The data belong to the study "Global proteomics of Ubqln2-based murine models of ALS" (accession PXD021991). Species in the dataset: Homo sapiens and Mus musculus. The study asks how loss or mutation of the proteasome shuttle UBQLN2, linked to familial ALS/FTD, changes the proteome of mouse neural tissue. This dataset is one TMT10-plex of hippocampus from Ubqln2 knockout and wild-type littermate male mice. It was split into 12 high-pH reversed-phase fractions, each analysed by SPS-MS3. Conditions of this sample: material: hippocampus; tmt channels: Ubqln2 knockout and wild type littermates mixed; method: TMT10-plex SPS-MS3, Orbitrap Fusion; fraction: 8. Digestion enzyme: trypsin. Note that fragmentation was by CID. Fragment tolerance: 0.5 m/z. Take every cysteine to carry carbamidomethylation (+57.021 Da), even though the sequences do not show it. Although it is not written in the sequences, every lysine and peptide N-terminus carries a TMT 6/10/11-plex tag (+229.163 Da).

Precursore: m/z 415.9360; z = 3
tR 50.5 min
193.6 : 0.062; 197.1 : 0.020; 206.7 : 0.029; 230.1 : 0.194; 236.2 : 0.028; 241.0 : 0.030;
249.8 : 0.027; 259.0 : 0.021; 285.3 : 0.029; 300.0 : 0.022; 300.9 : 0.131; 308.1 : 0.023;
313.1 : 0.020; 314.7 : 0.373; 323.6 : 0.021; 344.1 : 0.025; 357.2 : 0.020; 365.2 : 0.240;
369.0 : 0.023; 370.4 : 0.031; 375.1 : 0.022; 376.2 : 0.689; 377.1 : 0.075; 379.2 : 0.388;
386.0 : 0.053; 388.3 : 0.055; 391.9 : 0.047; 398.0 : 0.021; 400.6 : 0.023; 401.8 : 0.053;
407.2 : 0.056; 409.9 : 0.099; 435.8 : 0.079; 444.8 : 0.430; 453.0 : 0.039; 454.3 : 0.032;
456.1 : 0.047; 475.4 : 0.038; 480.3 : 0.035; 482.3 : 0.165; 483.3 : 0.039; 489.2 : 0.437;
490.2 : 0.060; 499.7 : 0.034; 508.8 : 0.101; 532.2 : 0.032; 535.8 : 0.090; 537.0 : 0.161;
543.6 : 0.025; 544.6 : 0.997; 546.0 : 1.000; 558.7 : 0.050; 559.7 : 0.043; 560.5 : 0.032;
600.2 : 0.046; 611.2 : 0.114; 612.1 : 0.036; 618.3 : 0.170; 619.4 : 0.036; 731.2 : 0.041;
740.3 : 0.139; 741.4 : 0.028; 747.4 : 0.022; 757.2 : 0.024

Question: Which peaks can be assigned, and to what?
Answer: 376.2 y1; 489.2 y2; 444.8 y6^2+; 379.2 b5^2+; 409.9 precursor-H2O^3+; 377.1 y1 isotope; 490.2 y2 isotope

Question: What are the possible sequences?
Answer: QLASQLK
Est. probability: 0.90
Alternatives: n/a

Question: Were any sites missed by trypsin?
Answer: The peptide contains none.